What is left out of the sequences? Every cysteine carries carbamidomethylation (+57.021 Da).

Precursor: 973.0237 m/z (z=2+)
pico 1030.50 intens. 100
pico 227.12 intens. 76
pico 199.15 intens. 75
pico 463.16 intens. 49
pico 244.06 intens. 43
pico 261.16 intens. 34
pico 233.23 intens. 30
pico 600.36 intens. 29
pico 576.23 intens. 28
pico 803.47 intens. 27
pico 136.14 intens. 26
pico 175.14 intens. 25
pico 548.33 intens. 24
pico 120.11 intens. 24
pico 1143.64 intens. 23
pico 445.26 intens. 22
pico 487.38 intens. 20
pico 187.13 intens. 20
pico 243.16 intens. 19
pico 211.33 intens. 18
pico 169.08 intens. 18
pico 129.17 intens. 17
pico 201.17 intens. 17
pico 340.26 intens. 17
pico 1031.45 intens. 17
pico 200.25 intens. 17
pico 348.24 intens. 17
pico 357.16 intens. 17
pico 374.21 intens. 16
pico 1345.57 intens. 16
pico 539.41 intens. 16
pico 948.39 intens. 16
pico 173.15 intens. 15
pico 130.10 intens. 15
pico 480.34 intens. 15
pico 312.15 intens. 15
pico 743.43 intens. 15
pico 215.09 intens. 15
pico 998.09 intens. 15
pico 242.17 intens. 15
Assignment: (ac)-ALLPYSDIGPFELLQAR
Probability: 80%
Next best: another sequence or form - 20%
Matched peaks: 120.11: immonium F; 136.14: immonium Y; 175.14: y1; 199.15: a2; 227.12: b2; 312.15: a3; 340.26: b3; 357.16: y3-NH3; 374.21: y3; 487.38: y4; 600.36: b5 or y5; 803.47: y14^2+; 1030.50: y9; 1031.45: y9 iso1; 1143.64: y10; 1345.57: b12 or y12

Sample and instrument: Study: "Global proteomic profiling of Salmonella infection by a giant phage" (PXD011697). The sample: organism: Salmonella enterica serovar Typhimurium; material: cells; medium: M9CA medium with glucose. Digestion protease: trypsin. Which instrument? Orbitrap Fusion Lumos. Expect fragment mass errors of up to 0.5 m/z.